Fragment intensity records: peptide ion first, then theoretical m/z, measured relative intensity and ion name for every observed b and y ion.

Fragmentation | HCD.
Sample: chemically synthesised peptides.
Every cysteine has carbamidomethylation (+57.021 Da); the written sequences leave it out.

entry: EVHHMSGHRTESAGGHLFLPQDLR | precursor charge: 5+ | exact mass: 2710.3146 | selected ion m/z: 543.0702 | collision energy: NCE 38
  m/z (Th)       Int. annotation
--------------------------------
  175.1190        198         y1
  229.1183         50         b2
  288.2030        999         y2
  314.6743        232     y5(2+)
  366.1772        111         b3
  371.2163         13     y6(2+)
  403.2299        171         y3
  434.5316         11    b11(3+)
  503.2361         50         b4
  506.2285         17    b14(3+)
  525.2357         66    b15(3+)
  531.2885        158         y4
  536.2487         10     b9(2+)
  570.9220        113    b16(3+)
  628.3413        709         y5
  634.2766         18         b5
  651.2938         25    b11(2+)
  694.8098         22    b12(2+)
  730.3284         13    b13(2+)
  741.4254        141         y6
  758.8391         42    b14(2+)
  778.3301        490         b7
  787.3499        306    b15(2+)
  855.8793         53    b16(2+)
  888.4938        131         y7
  912.4213         15    b17(2+)
 1001.5778         31         y8

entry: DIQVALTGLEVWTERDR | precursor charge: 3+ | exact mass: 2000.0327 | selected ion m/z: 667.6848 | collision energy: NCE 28
  m/z (Th)       Int. annotation
--------------------------------
  175.1190        128         y1
  229.1183        121         b2
  357.1768        287         b3
  456.2453         65         b4
  481.2462         95     y7(2+)
  527.2824         50         b5
  602.3094         45     y9(2+)
  630.8202        145    y10(2+)
  681.3441        342    y11(2+)
  737.8860        369    y12(2+)
  773.4046        999    y13(2+)
  798.4356         40         b8
  822.9388        509    y14(2+)
  886.9681        179    y15(2+)

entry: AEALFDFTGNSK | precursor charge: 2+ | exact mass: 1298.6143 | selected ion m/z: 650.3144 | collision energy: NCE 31
  m/z (Th)       Int. annotation
--------------------------------
  147.1128         36         y1
  201.0870        901         b2
  234.1448         54         y2
  272.1241        999         b3
  327.1663          2     y6(2+)
  348.1878         59         y3
  385.2082         89         b4
  405.2092        174         y4
  458.2140         20     y8(2+)
  506.2569        171         y5
  514.7560          8     y9(2+)
  532.2766          9         b5
  647.3035          5         b6
  653.3253        241         y6
  768.3522        401         y7
  915.4207        631         y8
 1028.5048        164         y9
 1099.5419        191        y10
 1228.5845          3        y11

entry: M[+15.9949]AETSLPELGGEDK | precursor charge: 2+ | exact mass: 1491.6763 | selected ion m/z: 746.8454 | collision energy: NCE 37
  m/z (Th)       Int. annotation
--------------------------------
  147.1128         54         y1
  219.0798        526         b2
  262.1397        155         y2
  348.1224        323         b3
  391.1823         28         y3
  422.7060         35     y8(2+)
  448.2038        170         y4
  449.1701         33         b4
  505.2253        413         y5
  536.2021         16         b5
  618.3093        390         y6
  649.2861          5         b6
  747.3519         75         y7
  844.4047        999         y8
  957.4888        120         y9
 1044.5208        106        y10
 1145.5685        134        y11
 1274.6111         50        y12
 1345.6482         14        y13

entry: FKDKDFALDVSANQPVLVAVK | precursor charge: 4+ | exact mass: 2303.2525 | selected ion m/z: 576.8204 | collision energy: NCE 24
  m/z (Th)       Int. annotation
--------------------------------
  147.1128         57         y1
  246.1812         22         y2
  265.1891          9     y5(2+)
  276.1707         21         b2
  317.2183         74         y3
  363.2496        322     y7(2+)
  391.1976         16         b3
  416.2867         67         y4
  422.8837         17    b11(3+)
  426.7162         22     b7(2+)
  427.2789          6     y8(2+)
  483.2582         56     b8(2+)
  484.3004         19     y9(2+)
  484.5770        104    b13(3+)
  527.2632         81    b14(3+)
  529.3708        202         y5
  540.7717        104     b9(2+)
  590.3058        162    b10(2+)
  628.4392        105         y6
  633.8219        292    b11(2+)
  634.3195        231         b5
  669.3405        237    b12(2+)
  725.4920        999         y7
  726.3619        371    b13(2+)
  781.3879         25         b6
  790.3912        159    b14(2+)
  838.9175         10    b15(2+)
  852.4250         25         b7
  853.5505         21         y8
  888.4518         11    b16(2+)
  965.5091         35         b8
 1030.0466          9    b19(2+)
 1080.5360         18         b9
 1179.6045         19        b10

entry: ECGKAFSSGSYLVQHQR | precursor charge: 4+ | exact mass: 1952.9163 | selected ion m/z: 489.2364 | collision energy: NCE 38
  m/z (Th)       Int. annotation
--------------------------------
  175.1190        364         y1
  220.6219         51     y3(2+)
  284.6512         27     y4(2+)
  290.0805         33         b2
  303.1775        326         y2
  334.1854        141     y5(2+)
  344.1858         17     y8(3+)
  363.1930         16     y9(3+)
  390.7274        150     y6(2+)
  421.2143         74    y11(3+)
  440.2365        633         y3
  472.2591        117     y7(2+)
  515.7751         54     y8(2+)
  544.2858        121     y9(2+)
  546.2341         21         b5
  568.2950        994         y4
  587.8018         63    y10(2+)
  631.3178         47    y11(2+)
  667.3634        999         y5
  780.4475        485         y6
  943.5108        128         y7
 1030.5428         35         y8
 1087.5643         54         y9
 1174.5963         15        y10
 1261.6284         18        y11

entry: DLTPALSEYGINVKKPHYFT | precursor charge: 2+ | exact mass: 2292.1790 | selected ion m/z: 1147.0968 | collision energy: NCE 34
  m/z (Th)       Int. annotation
--------------------------------
  229.1183        950         b2
  267.1339         25         y2
  330.1660        678         b3
  427.2187         39         b4
  430.1973         71         y3
  498.2558        657         b5
  567.2562        243         y4
  611.3399        181         b6
  652.3615         46    y11(2+)
  664.3090        999         y5
  698.3719         63         b7
  733.8932         48    y12(2+)
  792.4039        455         y6
  798.4145         44    y13(2+)
  827.4146         41         b8
  841.9305        107    y14(2+)
  898.4725        108    y15(2+)
  920.4988        251         y7
  932.5018        132    b17(2+)
  933.9911         26    y16(2+)
  982.5175        593    y17(2+)
 1014.0334         25    b18(2+)
 1019.5673        258         y8
 1033.0413         53    y18(2+)
 1047.4993         47        b10
 1133.6102        240         y9
 1246.6942         44        y10
 1303.7157        213        y11
 1373.6947         26        b13
 1466.7791        110        y12
 1595.8217         27        y13

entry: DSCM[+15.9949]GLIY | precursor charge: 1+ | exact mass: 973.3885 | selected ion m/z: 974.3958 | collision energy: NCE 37
  m/z (Th)       Int. annotation
--------------------------------
  182.0812         47         y1
  203.0663        259         b2
  295.1652        137         y2
  363.0969        876         b3
  510.1323        204         b4
  567.1537        999         b5
  680.2379        146         b6

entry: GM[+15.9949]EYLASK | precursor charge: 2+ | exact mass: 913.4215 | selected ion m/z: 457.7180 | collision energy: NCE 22
  m/z (Th)       Int. annotation
--------------------------------
  147.1128         53         y1
  205.0641        415         b2
  234.1448        155         y2
  305.1819        207         y3
  334.1067        132         b3
  355.6896          1     y6(2+)
  418.2660        150         y4
  429.2073        242     y7(2+)
  497.1701         40         b4
  581.3293        272         y5
  610.2542         35         b5
  681.2913         35         b6
  710.3719        999         y6
  768.3232         15         b7